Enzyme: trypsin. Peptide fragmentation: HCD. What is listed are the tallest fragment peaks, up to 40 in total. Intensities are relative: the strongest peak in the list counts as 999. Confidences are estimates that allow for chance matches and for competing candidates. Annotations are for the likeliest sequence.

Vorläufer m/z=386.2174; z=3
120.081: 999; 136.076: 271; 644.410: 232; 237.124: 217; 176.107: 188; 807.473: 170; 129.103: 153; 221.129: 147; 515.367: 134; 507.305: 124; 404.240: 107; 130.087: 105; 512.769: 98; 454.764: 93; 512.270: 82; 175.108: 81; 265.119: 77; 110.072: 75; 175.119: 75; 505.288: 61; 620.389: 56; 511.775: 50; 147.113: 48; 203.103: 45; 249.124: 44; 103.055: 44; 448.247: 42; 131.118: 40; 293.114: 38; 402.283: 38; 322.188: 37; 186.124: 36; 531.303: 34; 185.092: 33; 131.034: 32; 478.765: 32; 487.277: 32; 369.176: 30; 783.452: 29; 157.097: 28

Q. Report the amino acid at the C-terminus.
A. K, that is, lysine.

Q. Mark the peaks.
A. 147.11 (y1), 402.28 (y3), 515.37 (y4), 644.41 (y5), 807.47 (y6), 404.24 (y6^2+), 454.76 (y7^2+), 505.29 (y8^2+), 249.12 (b2), 129.10 (y1-H2O), 130.09 (y1-NH3), 221.13 (a2), 175.11 (int(TT-CO)), 185.09 (int(TT-H2O)), 203.10 (int(TT)), 237.12 (int(TY-CO)), 265.12 (int(TY)), 293.11 (int(YE)), 120.08 (Imm-F), 136.08 (Imm-Y)

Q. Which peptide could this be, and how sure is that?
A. FTTYEIRVK
Chance of being right: 99%

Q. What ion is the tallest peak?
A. m/z 120.081: Imm-F, the immonium ion of phenylalanine.

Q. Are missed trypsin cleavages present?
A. Yes, 1; the enzyme did not cut after R7.

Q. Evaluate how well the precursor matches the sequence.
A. Error +1.3 ppm vs. calculated m/z 386.2169.